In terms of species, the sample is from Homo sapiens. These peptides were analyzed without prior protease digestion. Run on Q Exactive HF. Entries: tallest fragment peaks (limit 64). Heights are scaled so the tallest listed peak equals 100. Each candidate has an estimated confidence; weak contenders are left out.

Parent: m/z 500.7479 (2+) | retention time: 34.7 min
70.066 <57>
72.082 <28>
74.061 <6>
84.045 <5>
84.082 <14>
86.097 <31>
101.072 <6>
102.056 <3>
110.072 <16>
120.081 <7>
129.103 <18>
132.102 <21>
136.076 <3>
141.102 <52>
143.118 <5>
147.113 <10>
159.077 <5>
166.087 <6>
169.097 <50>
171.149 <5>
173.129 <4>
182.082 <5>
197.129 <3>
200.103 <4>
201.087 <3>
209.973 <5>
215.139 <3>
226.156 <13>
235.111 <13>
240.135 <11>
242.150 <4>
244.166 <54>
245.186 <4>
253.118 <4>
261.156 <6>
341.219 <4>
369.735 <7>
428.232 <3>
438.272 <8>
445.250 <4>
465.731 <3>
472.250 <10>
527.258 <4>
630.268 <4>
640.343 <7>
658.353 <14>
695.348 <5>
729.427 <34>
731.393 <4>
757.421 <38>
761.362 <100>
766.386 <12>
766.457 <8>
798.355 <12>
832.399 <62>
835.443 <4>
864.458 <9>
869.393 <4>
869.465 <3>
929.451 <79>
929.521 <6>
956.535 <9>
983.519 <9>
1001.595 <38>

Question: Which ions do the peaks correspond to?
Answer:
- 70.07: P immonium
- 84.05: E-H2O immonium
- 86.10: L/I immonium
- 102.06: E immonium
- 132.10: y_1
- 141.10: a_2
- 169.10: b_2
- 235.11: y_2
- 240.14: b_3
- 527.26: internal PRSGE
- 630.27: internal PRSGEC
- 761.36: y_7
- 766.39: b_8
- 832.40: y_8
- 869.39: b_9
- 929.45: y_9

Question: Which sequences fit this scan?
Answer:
  APAPRSGECL, 0.99

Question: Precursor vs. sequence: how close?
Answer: Calculated m/z 500.7477 implies an error of +0.5 ppm.